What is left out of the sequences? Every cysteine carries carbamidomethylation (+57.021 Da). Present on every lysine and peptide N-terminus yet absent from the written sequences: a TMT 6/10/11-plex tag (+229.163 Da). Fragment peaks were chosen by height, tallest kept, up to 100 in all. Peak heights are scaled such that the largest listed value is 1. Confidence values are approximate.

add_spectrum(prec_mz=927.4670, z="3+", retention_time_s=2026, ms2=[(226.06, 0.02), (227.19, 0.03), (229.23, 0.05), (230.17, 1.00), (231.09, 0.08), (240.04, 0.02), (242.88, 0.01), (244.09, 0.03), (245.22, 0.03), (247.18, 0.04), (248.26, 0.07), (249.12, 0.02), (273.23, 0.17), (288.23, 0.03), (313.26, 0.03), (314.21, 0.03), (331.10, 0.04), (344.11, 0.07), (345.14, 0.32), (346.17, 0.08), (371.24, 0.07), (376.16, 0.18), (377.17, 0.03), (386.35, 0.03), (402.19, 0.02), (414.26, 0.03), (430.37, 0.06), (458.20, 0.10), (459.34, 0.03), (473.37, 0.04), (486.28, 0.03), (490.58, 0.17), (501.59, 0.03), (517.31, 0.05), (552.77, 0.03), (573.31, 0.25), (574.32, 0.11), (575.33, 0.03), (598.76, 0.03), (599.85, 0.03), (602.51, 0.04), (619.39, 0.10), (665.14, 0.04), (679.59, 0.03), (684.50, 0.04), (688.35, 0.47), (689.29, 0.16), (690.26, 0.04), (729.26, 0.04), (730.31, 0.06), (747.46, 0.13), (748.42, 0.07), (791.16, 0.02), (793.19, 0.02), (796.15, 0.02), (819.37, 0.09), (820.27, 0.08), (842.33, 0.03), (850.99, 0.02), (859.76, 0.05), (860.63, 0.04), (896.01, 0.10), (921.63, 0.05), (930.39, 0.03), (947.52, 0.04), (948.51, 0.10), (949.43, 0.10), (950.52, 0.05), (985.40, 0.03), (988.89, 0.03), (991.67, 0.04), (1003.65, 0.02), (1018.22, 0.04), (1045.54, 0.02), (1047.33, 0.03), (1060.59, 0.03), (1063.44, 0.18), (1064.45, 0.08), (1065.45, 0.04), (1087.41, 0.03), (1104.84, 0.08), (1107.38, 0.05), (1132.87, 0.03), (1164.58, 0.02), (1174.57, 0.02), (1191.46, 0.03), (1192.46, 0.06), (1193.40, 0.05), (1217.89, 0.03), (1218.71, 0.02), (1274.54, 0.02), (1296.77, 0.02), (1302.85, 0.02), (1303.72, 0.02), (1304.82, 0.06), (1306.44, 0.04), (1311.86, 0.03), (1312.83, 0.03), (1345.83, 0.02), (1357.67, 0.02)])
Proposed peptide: DLDDMEDENEQLKQENK
Certainty: firm
Not ruled out: none close
Modified residues: only the fixed ones
Theoretical neutral mass: 2779.3791 Da
Mass error: +0.0 ppm
Explained intensity: 39%
Backbone bonds with an ion: 14 of 16
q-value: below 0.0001
Protein: PRKC apoptosis WT1 regulator protein (Pawr, Q925B0)
Organism: Mus musculus
Precursor neutral mass: 2779.379 Da
Fragment ions: 688.35 [b4], 345.14 [b1], 573.31 [b3], 1063.44 [b7], 376.16 [y1], 689.29 [b4 iso1], 747.46 [y4], 574.32 [b3 iso1], 948.51 [b6], 619.39 [y3], 458.20 [b2], 819.37 [b5], 1064.45 [b7 iso1], 748.42 [y4 iso1], 430.37 [a2], 1192.46 [b8], 1193.40 [b8 iso1], 1306.44 [b9], 377.17 [y1 iso1], 930.39 [b6-H2O], 459.34 [b2 iso1], 1217.89 [y6], 1345.83 [y7]

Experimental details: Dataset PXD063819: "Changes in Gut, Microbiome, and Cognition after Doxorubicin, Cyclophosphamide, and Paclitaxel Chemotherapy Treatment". The sample under study is from Mus musculus. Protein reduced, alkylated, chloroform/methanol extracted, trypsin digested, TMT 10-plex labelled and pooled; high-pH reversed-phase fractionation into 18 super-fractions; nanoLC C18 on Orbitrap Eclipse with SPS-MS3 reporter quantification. Peptides were produced with trypsin as the protease. The spectra were recorded on Orbitrap Eclipse. Fragment m/z values are accurate only to about 0.5.